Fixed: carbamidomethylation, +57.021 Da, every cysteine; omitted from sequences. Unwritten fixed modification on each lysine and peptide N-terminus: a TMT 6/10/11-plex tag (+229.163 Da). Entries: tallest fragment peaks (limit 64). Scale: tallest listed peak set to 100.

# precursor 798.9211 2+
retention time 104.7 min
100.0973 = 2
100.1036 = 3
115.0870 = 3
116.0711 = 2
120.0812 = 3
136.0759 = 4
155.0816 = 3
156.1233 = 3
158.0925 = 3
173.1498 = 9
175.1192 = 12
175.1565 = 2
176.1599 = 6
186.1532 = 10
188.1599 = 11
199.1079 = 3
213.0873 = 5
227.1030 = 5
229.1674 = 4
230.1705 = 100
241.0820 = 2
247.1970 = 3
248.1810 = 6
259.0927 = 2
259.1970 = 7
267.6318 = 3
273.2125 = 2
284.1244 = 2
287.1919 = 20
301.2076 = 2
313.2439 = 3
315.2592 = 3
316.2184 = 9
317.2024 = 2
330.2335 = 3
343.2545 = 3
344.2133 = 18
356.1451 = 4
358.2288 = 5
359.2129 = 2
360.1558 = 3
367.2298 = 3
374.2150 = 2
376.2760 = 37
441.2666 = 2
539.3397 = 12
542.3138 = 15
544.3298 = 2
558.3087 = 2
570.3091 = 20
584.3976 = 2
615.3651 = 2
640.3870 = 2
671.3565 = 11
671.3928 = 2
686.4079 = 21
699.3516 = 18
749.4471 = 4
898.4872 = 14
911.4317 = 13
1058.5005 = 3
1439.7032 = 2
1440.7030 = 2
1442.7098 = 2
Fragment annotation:
y1 +K	376.2760
y2 +Y	539.3397
y3 +F	686.4079
y5 +PD	898.4872
b1 +G	287.1919
b2 +G	344.2133
b3 +P	441.2666
b4 +E	570.3091
b5 +E	699.3516
b7 +PD	911.4317
b8 +F	1058.5005
a1	259.1970
a2	316.2184
a4	542.3138
a5	671.3565
GP internal	155.0816
PE-CO internal	199.1079
PD internal	213.0873
PE internal	227.1030
EE-H2O internal	241.0820
EE internal	259.0927
GPE internal	284.1244
PEE internal	356.1451
PDF internal	360.1558
imm F	120.0812
imm Y	136.0759
whole tag	230.1705
Leading candidate: GGPEEPDFYK (very strong)
Modified residues: only the fixed ones | Theoretical neutral mass: 1595.8237 Da | Precursor mass error: +2.5 ppm | Explained intensity: 73% | Backbone bonds with an ion: 8 of 9 | Organism: Emiliania huxleyi

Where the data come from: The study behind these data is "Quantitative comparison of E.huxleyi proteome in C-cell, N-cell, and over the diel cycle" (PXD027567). Taxon: Emiliania huxleyi. The proteins were cleaved with trypsin. Precursors were fragmented using HCD; instrument: Q Exactive HF.